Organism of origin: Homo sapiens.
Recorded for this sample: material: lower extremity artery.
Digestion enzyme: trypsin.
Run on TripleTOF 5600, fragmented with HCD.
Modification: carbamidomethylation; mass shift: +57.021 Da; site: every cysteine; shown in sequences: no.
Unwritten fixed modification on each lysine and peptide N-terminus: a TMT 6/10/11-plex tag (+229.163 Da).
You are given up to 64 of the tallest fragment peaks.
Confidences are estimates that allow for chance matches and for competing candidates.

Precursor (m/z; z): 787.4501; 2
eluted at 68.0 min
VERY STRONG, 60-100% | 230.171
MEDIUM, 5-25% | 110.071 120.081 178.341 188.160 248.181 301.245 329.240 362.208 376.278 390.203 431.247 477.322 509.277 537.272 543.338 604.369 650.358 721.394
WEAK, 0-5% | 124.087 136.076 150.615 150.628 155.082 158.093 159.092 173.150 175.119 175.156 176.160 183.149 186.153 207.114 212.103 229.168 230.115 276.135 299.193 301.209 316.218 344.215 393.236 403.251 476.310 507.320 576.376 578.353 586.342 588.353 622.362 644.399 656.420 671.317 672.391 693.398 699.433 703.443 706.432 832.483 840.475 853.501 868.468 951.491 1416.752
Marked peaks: 376.278 = y1, 477.322 = y2, 706.432 = y4, 853.501 = y5, 390.203 = b1, 537.272 = b2, 650.358 = b3, 721.394 = b4, 868.468 = b5, 588.353 = y3-NH3, 362.208 = a1, 509.277 = a2, 622.362 = a3, 693.398 = a4, 120.081 = Imm-F, 230.171 = tag ion
Match: CFLAFTQTK
Reliability: 99%
Not ruled out: nothing close
PTMs: only the fixed ones
Elemental formula: C67[13C]8H118N14[15N]2O18S
Share of listed intensity explained: 50%
Cleavages seen: 7 of 8
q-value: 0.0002
Protein match: Tetranectin (CLEC3B, P05452)
Position in protein: 81-89
Stretches of unproven order: T6-Q7
Likely interfering peptide: VFQVEYAMK, 2+, precursor 786.95. Ions: 476.310 = b2, 507.320 = y2, 578.353 = y3, 604.369 = b3, 703.443 = b4, 832.483 = b5